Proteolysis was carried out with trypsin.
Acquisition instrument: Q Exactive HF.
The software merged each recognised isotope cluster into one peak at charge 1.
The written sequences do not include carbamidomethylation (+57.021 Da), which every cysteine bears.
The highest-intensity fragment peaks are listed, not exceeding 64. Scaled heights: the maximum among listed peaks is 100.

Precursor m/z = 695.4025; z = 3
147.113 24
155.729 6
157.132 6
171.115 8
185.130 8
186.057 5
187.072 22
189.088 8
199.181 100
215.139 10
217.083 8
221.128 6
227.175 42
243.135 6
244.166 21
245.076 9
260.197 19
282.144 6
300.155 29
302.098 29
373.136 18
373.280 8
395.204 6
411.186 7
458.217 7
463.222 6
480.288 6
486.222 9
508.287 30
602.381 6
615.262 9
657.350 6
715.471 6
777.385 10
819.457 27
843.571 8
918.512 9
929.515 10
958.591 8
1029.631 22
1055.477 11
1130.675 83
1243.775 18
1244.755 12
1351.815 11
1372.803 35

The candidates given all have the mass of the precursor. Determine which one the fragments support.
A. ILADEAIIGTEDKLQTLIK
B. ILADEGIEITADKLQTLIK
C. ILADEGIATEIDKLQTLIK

Choice B, ILADEGIEITADKLQTLIK.

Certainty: very high
Fragment assignments:
* 147.113 = y1
* 157.132 = int. LA-CO
* 185.130 = int. LA
* 187.072 = int. AD
* 199.181 = a2
* 215.139 = int. IT
* 217.083 = int. DE-CO
* 227.175 = b2
* 243.135 = int. IE
* 245.076 = int. DE
* 260.197 = y2
* 300.155 = int. LAD
* 302.098 = int. DEG
* 373.136 = int. ADEG
* 373.280 = y3
* 602.381 = y5
* 715.471 = y6
* 843.571 = y7
* 929.515 = y17++
* 958.591 = y8
* 1029.631 = y9
* 1130.675 = y10
* 1372.803 = y12